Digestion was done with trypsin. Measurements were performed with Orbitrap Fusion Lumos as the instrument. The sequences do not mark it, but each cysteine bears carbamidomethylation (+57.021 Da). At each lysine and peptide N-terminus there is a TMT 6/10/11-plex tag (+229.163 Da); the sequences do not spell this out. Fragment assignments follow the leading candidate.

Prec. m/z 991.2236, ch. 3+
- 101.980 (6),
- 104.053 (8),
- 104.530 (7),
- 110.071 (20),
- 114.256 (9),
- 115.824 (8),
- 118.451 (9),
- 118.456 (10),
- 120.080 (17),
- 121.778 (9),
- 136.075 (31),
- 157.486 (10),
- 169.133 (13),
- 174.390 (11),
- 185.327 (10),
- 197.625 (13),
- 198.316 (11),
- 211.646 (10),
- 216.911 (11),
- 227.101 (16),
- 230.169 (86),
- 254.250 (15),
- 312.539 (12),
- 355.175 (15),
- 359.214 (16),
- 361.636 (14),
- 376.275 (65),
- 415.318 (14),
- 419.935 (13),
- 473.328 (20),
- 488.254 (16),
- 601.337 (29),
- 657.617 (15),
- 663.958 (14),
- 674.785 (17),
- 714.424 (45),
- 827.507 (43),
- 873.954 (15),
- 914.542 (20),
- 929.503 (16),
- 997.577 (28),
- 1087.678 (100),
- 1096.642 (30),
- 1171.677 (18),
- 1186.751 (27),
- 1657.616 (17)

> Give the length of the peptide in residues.
22 residues in total.

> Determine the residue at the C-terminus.
It is lysine (K).

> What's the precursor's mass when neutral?
The m/z less the proton mass (1.00728), all multiplied by 3, is 2970.649 Da.

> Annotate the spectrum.
376.275 y1
473.328 y2
1087.678 y7
1186.751 y8
929.503 y14^2+
359.214 b1
488.254 b2
601.337 b3
714.424 b4
827.507 b5
914.542 b6
1171.677 b9
997.577 b7-H2O
1096.642 b8-H2O
227.101 internal PE
120.080 Imm-F
230.169 cleaved tag

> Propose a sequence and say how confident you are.
EELLISTVGPEECVVPFLTRPK
Match probability: 99%
Next best: none in contention

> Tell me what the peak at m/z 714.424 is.
m/z 714.424 = b4; the first 4 residues (EELL), charge 1+.

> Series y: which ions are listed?
y1, y2, y7, y8 and y14.

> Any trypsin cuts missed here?
None present.

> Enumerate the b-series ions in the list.
b1, b2, b3, b4, b5, b6 and b9.